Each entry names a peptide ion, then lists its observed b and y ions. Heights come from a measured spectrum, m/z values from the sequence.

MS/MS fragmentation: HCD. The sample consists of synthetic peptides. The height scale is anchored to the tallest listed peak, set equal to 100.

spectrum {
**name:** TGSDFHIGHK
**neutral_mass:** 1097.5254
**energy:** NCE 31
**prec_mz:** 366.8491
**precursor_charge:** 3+
Peak m/z	INTENSITY (%)	Annotation
147.113	59	y1
159.076	50	b2
246.108	5	b3
284.172	45	y2
296.172	46	y5(2+)
341.193	100	y3
369.706	37	y6(2+)
427.219	15	y7(2+)
454.277	94	y4
470.735	19	y8(2+)
499.246	22	y9(2+)
591.336	68	y5
738.405	28	y6
853.432	17	y7
}

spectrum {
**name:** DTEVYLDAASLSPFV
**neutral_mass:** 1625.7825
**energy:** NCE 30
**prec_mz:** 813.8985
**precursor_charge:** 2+
Peak m/z	INTENSITY (%)	Annotation
118.086	3	y1
217.082	9	b2
265.155	26	y2
346.124	37	b3
362.207	100	y3
445.193	27	b4
449.239	32	y4
608.256	9	b5
721.340	9	b6
907.404	6	b8
978.441	10	b9
}

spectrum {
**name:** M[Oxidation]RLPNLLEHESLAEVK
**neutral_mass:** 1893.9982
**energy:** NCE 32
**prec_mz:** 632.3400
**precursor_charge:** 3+
Peak m/z	INTENSITY (%)	Annotation
147.113	80	y1
246.181	100	y2
304.144	5	b2
314.665	17	b5(2+)
371.207	30	b6(2+)
375.224	5	y3
417.228	11	b3
427.749	3	b7(2+)
446.261	11	y4
456.743	59	y8(2+)
492.271	3	b8(2+)
521.264	12	y9(2+)
559.345	8	y5
560.800	37	b9(2+)
577.806	7	y10(2+)
625.322	51	b10(2+)
628.324	71	b5
634.348	4	y11(2+)
646.377	40	y6
668.838	73	b11(2+)
691.370	2	y12(2+)
725.380	41	b12(2+)
739.896	10	y13(2+)
741.408	67	b6
760.898	74	b13(2+)
775.420	53	y7
825.419	91	b14(2+)
854.492	28	b7
874.954	9	b15(2+)
912.479	43	y8
983.534	49	b8
1041.521	36	y9
1120.593	5	b9
1154.605	8	y10
1249.636	2	b10
}

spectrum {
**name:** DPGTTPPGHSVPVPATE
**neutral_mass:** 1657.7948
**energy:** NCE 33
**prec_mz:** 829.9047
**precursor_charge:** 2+
Peak m/z	INTENSITY (%)	Annotation
148.060	10	y1
213.087	12	b2
249.108	58	y2
270.108	13	b3
320.145	7	y3
371.156	14	b4
417.198	100	y4
472.204	14	b5
474.215	5	b10(2+)
516.266	2	y5
523.749	4	b11(2+)
569.257	1	b6
572.275	3	b12(2+)
613.319	12	y6
621.809	2	b13(2+)
705.854	1	b15(2+)
860.390	5	b9
947.422	7	b10
993.500	3	y10
1046.490	17	b11
1090.553	3	y11
1143.543	3	b12
1187.605	30	y12
1242.611	29	b13
1288.653	5	y13
1410.701	1	b15
}